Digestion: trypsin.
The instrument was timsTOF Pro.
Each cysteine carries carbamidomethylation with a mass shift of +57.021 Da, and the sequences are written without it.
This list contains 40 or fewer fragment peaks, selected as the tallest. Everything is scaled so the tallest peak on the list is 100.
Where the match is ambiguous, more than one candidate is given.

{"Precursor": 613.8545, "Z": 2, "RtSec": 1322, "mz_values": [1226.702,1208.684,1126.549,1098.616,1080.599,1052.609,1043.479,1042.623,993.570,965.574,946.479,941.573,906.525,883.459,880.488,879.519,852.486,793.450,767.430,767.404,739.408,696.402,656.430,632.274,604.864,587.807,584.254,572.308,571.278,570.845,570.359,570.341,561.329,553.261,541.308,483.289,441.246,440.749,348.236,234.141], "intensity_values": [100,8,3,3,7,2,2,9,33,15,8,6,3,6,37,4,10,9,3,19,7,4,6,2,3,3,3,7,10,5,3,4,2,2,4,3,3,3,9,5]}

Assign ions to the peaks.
{"precursor": 1226.702, "b(8)": 880.488, "b(9)": 993.570, "b(7)": 767.404, "a(9)": 965.574, "b(5)": 571.278, "a(8)": 852.486, "y(9)": 1042.623, "b(10)": 1080.599, "a(7)": 739.408, "y(6)": 656.430, "y(8)": 941.573, "y(10)^2 13C": 570.845, "y(2)": 234.141, "y(10)^2": 570.341, "b(8)^2": 440.749, "a(10)": 1052.609, "y(10)-H2O^2": 561.329}

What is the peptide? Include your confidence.
SPTERPVLLSK (high)

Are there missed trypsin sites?
The peptide contains none.

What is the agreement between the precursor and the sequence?
m/z (calc) = 613.8588; error = -7.0 ppm.